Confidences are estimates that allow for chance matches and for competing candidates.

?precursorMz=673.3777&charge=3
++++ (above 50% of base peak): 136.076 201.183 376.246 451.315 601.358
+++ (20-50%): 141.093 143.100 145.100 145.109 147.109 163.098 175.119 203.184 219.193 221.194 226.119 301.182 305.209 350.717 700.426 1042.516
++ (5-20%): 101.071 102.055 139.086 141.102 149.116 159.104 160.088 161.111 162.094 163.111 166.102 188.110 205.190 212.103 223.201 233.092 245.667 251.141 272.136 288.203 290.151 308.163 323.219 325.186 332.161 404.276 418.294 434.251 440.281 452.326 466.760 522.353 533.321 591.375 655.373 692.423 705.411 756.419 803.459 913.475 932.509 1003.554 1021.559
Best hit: [+304.2054]-APQVYSAIQTGM[+15.9949]K[+304.2054]
Confidence: very high, 99%
Next best: none close
Mods: an iTRAQ 8-plex tag on the N-terminus, oxidation on M12 and an iTRAQ 8-plex tag on K13; Mass error: -0.7 ppm; Bonds covered: 7 of 12; From protein: Twitching motility protein (pilT, B0JN68); Residues: 305-317; Residues whose order the peaks leave open: P2-Q3, Y5-A7, I8-Q9, G11-M12
Fragment matches:
101.071 → Imm-Q
136.076 → Imm-Y
305.209 → whole tag
325.186 → internal PQV
376.246 → b1
451.315 → y1
591.375 → y3-CH4SO
601.358 → b3
655.373 → y3
692.423 → y4-CH4SO
700.426 → b4
756.419 → y4
932.509 → b6-H2O
1003.554 → b7-H2O
1021.559 → b7

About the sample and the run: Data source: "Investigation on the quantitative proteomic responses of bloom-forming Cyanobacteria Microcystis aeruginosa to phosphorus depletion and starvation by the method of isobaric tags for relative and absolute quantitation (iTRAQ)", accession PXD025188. The sample under study is from Microcystis aeruginosa. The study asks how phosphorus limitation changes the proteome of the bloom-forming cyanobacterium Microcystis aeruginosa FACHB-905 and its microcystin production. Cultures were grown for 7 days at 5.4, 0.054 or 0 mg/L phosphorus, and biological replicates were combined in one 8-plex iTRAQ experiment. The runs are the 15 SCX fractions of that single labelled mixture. The sample: strain: FACHB-905; material: cells; medium: BG-11 with varied phosphorus; time: 7 days; mixed conditions: phosphorus 5.4 mg/L (2 replicates), 0.054 mg/L (3 replicates), 0 mg/L (3 replicates); fraction: SCX fraction 5. Enzyme used for proteolysis: trypsin. For these measurements the instrument was Q Exactive HF and fragmentation was done by HCD.